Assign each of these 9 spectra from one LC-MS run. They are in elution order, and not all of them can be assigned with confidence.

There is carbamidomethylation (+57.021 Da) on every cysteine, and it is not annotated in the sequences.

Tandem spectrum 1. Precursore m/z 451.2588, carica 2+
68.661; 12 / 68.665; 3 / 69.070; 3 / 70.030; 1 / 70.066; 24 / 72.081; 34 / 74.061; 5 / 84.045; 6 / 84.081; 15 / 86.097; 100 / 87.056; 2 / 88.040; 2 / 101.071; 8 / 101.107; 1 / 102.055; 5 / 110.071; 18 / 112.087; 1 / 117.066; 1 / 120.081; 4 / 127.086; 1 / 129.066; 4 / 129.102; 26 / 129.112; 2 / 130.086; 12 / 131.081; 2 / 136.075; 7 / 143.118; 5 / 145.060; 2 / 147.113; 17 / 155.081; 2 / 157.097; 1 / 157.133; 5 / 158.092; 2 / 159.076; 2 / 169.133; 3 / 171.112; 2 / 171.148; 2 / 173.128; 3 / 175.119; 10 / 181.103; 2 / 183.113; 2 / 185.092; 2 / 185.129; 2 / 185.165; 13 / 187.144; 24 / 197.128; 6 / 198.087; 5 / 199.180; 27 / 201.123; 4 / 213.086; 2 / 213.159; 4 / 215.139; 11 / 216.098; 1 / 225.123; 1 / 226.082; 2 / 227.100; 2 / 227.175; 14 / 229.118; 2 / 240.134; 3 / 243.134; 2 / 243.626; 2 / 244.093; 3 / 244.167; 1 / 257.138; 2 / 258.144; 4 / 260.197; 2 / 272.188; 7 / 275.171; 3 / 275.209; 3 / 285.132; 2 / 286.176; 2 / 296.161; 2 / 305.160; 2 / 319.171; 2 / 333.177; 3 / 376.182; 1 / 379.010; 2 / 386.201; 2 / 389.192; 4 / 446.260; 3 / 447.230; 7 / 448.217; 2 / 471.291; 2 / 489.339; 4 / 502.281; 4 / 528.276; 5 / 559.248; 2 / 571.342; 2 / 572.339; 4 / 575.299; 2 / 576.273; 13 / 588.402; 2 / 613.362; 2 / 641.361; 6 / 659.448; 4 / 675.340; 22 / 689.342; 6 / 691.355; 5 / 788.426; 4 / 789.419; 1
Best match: ILVQEGSR (0.65) or ILVEGQSR (0.25)
Different peptides fit this precursor.
Labelled peaks for the leading candidate: 86.097 = imm(L/I), 72.081 = imm(V), 199.180 = a2, 675.340 = y6, 227.175 = b2, 576.273 = y5, 175.119 = y1, 101.071 = imm(Q), 84.045 = imm(E-H2O), 102.055 = imm(E), 788.426 = y7, 448.217 = y4, 158.092 = y1-NH3, 386.201 = y7-NH3++, 319.171 = y3, 559.248 = y5-NH3, 129.112 = imm(R), 112.087 = imm(R-NH3), 216.098 = y4-NH3++
Probable second peptide in the scan: TINELGEK, charge 2, m/z 452.24; its peaks: 147.113 = y1, 215.139 = b2, 333.177 = y3, 446.260 = y4, 575.299 = y5, 689.342 = y6

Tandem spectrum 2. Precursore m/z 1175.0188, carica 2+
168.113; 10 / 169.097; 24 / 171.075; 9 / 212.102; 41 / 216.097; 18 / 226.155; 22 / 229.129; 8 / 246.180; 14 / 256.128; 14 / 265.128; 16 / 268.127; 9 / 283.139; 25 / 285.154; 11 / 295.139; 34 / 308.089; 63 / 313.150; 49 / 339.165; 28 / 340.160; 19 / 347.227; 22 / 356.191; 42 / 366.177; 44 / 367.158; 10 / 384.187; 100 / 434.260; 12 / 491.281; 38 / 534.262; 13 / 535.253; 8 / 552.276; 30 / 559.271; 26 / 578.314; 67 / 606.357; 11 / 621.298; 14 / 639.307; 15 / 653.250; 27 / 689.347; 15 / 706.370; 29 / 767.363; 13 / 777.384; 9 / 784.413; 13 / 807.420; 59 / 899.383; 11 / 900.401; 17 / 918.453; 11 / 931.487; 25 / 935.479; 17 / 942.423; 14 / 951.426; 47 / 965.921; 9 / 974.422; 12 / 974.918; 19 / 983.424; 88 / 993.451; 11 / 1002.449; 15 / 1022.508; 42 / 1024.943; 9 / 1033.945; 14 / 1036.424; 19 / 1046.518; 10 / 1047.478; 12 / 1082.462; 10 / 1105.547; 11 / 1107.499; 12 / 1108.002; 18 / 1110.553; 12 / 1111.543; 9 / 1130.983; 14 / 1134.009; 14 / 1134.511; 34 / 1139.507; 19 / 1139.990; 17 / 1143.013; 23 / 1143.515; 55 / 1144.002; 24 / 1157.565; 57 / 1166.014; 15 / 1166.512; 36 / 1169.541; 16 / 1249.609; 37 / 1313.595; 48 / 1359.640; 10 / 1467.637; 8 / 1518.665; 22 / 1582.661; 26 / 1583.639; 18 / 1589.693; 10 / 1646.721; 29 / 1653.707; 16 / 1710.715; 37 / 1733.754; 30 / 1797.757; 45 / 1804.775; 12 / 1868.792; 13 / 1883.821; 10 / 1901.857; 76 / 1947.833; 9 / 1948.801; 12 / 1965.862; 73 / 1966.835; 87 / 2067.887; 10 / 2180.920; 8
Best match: not identified

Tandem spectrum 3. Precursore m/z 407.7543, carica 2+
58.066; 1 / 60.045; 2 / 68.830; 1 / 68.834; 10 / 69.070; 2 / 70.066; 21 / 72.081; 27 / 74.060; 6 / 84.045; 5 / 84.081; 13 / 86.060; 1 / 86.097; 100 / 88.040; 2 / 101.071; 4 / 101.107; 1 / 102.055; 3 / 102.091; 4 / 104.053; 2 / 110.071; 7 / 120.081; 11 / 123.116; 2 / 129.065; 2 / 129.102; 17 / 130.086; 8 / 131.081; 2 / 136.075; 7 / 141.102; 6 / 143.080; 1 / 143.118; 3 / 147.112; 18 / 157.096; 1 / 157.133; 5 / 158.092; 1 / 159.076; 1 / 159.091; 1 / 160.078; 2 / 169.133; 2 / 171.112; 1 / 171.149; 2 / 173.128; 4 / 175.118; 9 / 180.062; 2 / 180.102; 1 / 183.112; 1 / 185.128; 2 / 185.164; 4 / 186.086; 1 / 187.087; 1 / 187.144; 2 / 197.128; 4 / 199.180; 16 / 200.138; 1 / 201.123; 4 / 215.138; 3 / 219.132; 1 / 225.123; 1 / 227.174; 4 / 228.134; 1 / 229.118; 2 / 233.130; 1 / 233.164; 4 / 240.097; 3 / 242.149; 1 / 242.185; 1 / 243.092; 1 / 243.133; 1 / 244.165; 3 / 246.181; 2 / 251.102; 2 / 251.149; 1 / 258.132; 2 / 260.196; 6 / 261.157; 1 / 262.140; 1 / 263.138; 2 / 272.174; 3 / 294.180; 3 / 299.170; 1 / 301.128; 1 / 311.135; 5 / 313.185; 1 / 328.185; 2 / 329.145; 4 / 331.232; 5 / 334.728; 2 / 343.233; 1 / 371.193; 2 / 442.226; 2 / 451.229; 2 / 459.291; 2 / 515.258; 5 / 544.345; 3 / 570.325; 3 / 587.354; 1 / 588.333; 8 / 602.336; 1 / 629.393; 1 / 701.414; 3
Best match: LLEQALK (0.95)
Formula: C37H67N9O11; Precursor mass error: -2.4 ppm; From protein: DnaJ homolog subfamily C member 2 (dnajc2, Q6NWJ4); Protein positions: 560-566
Labelled peaks: 86.097 = imm(L/I), 147.112 = y1, 129.102 = y1-H2O, 199.180 = a2, 84.081 = imm(K-NH3), 588.333 = y5, 130.086 = y1-NH3, 260.196 = y2, 84.045 = imm(E-H2O), 331.232 = y3, 311.135 = int EQA-H2O, 101.071 = imm(Q), 227.174 = b2, 329.145 = int EQA, 102.055 = imm(E), 701.414 = y6, 570.325 = y5-H2O, 442.226 = int LEQA, 371.193 = int LEQ, 459.291 = y4, 313.185 = int QAL, 242.185 = y2-H2O, 101.107 = imm(K)

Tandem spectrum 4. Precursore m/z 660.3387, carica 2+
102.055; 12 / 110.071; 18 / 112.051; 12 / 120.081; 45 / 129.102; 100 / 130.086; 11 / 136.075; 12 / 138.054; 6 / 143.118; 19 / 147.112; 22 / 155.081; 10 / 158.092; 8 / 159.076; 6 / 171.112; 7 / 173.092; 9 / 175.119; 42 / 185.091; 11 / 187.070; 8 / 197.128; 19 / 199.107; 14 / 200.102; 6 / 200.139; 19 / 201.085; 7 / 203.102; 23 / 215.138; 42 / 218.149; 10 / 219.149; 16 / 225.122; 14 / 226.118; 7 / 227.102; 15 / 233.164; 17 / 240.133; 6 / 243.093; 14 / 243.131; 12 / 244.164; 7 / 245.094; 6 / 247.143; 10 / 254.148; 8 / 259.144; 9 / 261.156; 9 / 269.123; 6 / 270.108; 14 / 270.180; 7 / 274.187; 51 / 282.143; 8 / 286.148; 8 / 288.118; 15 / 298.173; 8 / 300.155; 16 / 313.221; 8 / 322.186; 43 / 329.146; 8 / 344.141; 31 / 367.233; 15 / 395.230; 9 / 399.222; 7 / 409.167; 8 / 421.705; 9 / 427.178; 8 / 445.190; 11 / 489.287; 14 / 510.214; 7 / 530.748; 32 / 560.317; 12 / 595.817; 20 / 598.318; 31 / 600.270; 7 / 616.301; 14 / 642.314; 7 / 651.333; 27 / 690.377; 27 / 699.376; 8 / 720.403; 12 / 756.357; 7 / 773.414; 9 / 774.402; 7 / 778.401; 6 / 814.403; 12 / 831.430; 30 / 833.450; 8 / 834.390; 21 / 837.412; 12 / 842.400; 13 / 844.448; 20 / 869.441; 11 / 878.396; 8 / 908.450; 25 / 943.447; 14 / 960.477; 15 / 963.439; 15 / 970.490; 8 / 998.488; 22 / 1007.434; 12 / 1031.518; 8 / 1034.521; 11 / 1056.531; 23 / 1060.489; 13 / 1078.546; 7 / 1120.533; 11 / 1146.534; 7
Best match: ERANEGVIEFR (0.95)
Formula: C56H90N18O19; Precursor mass error: -0.1 ppm; From protein: Serine and arginine rich splicing factor 6a isoform X1 (srsf6a, A0A8M2B8T5); Protein positions: 169-179
Labelled peaks: 120.081 = imm(F), 322.186 = y2, 175.119 = y1, 831.430 = y7-H2O, 651.333 = precursor-H2O++, 998.488 = b9, 595.817 = y10++, 102.055 = a1, 720.403 = y6, 869.441 = b8, 1034.521 = y9, 970.490 = a9, 329.146 = b6++, 158.092 = y1-NH3, 286.148 = b2, 399.222 = int EGVI, 270.180 = int GVI, 756.357 = b7, 600.270 = b5, 269.123 = b2-NH3

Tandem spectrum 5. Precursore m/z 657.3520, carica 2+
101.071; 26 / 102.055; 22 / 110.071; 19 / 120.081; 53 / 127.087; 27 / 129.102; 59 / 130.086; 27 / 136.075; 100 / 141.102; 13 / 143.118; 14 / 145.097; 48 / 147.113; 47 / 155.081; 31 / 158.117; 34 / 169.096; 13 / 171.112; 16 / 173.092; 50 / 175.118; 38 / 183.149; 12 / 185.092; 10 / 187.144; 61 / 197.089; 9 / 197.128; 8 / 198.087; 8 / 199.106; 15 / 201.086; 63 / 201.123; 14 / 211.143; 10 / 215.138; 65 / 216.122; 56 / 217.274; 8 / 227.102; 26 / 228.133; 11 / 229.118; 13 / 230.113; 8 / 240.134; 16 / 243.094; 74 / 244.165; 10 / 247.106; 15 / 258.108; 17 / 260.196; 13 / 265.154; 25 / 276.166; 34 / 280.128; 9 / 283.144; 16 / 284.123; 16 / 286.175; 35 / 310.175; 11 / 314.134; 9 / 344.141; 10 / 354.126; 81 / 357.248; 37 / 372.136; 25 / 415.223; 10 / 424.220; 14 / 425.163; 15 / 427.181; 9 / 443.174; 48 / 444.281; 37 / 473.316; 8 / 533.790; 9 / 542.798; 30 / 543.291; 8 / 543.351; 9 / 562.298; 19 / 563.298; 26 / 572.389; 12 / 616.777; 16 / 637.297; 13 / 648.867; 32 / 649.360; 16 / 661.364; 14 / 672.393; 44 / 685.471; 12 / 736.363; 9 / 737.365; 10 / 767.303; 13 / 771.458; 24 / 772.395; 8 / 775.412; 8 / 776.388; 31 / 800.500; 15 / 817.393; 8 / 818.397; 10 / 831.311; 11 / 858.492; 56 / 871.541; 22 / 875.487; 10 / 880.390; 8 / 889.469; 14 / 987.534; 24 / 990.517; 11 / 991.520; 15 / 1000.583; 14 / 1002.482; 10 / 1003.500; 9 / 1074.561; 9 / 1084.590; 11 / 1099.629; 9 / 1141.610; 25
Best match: no confident match

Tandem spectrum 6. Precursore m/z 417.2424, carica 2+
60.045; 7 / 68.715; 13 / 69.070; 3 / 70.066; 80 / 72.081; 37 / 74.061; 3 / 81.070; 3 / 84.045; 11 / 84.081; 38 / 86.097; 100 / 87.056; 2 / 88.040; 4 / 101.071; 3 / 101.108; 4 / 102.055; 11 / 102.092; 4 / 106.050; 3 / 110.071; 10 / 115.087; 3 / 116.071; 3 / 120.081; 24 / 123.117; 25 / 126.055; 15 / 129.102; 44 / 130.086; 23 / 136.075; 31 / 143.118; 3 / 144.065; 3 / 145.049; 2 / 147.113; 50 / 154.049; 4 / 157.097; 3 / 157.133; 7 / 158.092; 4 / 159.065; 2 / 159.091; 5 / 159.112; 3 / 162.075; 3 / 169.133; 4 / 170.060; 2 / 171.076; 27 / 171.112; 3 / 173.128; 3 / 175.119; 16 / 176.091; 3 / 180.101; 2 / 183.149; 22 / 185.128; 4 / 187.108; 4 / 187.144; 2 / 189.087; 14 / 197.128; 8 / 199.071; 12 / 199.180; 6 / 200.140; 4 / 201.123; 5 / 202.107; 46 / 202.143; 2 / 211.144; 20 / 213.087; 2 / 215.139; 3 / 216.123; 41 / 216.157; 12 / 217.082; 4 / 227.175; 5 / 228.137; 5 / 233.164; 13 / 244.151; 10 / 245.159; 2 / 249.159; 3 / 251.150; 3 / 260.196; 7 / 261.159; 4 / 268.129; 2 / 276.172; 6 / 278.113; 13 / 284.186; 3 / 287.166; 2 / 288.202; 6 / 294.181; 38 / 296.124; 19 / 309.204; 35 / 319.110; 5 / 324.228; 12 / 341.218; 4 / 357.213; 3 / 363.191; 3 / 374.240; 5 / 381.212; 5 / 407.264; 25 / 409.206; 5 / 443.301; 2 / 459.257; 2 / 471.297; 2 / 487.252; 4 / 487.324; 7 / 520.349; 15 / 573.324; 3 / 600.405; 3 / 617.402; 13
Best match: ESPLLFK (0.80)
Labelled peaks: 86.097 = imm(L/I), 70.066 = imm(P), 147.113 = y1, 129.102 = y1-H2O, 84.081 = imm(K-NH3), 294.181 = y2, 309.204 = y5++, 407.264 = y3, 120.081 = imm(F), 130.086 = y1-NH3, 183.149 = int PL-CO, 211.144 = int PL, 296.124 = b3-H2O, 520.349 = y4, 189.087 = a2, 233.164 = int LF-CO, 617.402 = y5, 199.071 = b2-H2O, 324.228 = int PLL, 102.055 = a1, 84.045 = imm(E-H2O), 60.045 = imm(S), 199.180 = int LL-CO, 276.172 = y2-H2O, 409.206 = b4-H2O, 374.240 = int LLF, 227.175 = int LL, 217.082 = b2, 261.159 = int LF, 101.108 = imm(K), 471.297 = int PLLF

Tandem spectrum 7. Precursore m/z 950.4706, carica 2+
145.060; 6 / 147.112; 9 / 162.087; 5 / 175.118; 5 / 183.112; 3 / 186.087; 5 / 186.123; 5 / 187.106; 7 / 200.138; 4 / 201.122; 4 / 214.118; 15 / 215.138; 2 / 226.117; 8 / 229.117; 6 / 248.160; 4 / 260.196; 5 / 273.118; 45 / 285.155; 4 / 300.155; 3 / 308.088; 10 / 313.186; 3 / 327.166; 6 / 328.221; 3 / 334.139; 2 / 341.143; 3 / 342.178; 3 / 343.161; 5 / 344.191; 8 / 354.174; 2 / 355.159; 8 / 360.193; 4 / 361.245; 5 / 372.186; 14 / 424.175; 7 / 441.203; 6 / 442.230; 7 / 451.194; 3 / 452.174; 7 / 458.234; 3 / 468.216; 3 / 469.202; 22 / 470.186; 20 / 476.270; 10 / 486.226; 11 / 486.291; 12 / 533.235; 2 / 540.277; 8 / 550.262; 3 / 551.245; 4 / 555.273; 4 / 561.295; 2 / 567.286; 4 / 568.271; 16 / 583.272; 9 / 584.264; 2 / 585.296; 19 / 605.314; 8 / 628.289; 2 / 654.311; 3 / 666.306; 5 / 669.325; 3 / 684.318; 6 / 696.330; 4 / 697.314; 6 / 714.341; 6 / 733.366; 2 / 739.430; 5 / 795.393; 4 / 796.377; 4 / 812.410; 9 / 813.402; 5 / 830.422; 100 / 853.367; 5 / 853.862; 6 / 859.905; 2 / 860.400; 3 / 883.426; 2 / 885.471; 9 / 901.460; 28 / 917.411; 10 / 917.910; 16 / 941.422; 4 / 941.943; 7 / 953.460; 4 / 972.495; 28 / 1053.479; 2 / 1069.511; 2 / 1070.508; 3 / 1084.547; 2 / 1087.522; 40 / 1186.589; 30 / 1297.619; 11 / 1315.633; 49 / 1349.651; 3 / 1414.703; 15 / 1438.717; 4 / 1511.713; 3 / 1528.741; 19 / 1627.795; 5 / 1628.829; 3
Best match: unidentified

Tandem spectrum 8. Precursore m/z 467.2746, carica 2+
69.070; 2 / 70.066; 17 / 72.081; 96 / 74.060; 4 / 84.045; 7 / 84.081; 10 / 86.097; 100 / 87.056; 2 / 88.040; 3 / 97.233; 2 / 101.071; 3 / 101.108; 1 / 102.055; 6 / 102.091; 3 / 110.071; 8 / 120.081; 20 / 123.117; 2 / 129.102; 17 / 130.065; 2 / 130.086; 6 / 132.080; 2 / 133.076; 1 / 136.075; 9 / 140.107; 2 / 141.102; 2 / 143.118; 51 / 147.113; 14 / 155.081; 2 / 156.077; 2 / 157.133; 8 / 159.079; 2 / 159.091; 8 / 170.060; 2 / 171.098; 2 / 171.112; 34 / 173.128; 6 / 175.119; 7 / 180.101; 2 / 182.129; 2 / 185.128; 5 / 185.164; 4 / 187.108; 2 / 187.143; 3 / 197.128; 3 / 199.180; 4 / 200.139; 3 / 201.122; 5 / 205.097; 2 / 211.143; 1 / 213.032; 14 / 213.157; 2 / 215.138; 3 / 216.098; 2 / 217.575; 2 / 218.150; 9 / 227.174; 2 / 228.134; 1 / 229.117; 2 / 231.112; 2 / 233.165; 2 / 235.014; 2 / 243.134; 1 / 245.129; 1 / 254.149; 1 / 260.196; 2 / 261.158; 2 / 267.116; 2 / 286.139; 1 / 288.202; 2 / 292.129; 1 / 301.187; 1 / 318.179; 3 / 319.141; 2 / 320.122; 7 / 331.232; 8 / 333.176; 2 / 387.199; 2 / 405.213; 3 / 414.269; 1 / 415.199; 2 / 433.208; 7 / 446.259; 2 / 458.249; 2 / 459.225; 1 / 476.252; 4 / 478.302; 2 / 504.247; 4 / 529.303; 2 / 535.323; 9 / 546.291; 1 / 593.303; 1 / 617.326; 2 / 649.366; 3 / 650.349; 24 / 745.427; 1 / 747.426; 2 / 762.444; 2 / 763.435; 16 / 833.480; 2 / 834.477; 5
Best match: unassigned

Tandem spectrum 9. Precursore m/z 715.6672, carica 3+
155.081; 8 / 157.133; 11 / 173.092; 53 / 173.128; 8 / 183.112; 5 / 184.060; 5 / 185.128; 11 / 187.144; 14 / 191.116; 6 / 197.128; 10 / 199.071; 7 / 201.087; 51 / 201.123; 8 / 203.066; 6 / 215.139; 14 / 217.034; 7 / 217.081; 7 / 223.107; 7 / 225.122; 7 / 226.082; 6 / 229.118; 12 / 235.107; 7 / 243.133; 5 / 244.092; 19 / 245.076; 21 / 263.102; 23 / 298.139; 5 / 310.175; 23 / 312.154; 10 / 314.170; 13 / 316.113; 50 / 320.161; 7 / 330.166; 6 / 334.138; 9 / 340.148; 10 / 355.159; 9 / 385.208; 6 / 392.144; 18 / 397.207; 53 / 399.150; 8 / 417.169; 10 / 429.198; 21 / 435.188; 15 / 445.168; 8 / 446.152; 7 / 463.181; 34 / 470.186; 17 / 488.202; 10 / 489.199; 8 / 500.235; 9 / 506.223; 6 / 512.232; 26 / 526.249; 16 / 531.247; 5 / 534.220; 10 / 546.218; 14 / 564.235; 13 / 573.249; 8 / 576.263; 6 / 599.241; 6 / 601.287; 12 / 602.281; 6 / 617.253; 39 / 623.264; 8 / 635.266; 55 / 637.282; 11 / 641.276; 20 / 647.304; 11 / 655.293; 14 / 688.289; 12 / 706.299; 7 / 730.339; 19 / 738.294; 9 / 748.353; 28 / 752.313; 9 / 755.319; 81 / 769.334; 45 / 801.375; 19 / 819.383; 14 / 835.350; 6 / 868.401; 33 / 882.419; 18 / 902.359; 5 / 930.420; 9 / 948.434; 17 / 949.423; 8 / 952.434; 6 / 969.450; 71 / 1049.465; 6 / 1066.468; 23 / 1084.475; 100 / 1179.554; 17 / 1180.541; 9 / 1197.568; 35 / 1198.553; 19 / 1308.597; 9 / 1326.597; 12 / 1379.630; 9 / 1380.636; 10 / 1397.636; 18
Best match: TAFDEAIAELDSLNEESYK (0.50) or TAFDEAIAELDTLNEDSYK (0.50)
Different peptides fit this precursor.
Labelled peaks for the leading candidate: 1084.475 = y9, 969.450 = y8, 635.266 = b6, 397.207 = y3, 173.092 = b2, 201.087 = int EA, 316.113 = int DEA, 769.334 = y6, 617.253 = b6-H2O, 1197.568 = y10, 463.181 = int AFDE, 748.353 = b7, 263.102 = int FD, 310.175 = y2, 1066.468 = y9-H2O, 429.198 = int DEAI, 245.076 = int DE, 730.339 = b7-H2O, 801.375 = b8-H2O, 244.092 = int NE, 392.144 = int FDE, 882.419 = y7, 1397.636 = y12, 1179.554 = y10-H2O, 948.434 = b9, 526.249 = y4, 435.188 = b4, 215.139 = int EL-CO, 819.383 = b8, 546.218 = b5-H2O, 655.293 = y5, 564.235 = b5, 314.170 = int EAI, 1326.597 = y11, 229.118 = int LD, 157.133 = int AI-CO, 185.128 = int AI, 637.282 = y5-H2O, 1380.636 = y12-H2O isotope, 1379.630 = y12-H2O, 930.420 = b9-H2O, 1180.541 = y10-NH3, 334.138 = int AFD, 1308.597 = y11-H2O, 752.313 = y6-NH3, 173.128 = int SL-CO, 201.123 = int SL, 155.081 = b2-H2O, 235.107 = int FD-CO, 225.122 = int EL-H2O, 217.081 = int ES, 320.161 = b3, 199.071 = int ES-H2O, 226.082 = int NE-H2O, 952.434 = y8-NH3, 385.208 = int EAIA, 203.066 = int DS, 183.112 = int SL-H2O, 243.133 = int EL

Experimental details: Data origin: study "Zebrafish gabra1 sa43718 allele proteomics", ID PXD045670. Species sampled: Danio rerio. Proteomics of whole brain homogenates from zebrafish larvae carrying the gabra1 sa43718 nonsense allele compared with wildtype siblings. Pools of nine brains per genotype with two biological replicates were analysed to find proteins with abnormal expression after loss of gabra1 function. Sample conditions: material: whole brain homogenate. The sample was digested using trypsin. MS used: Q Exactive.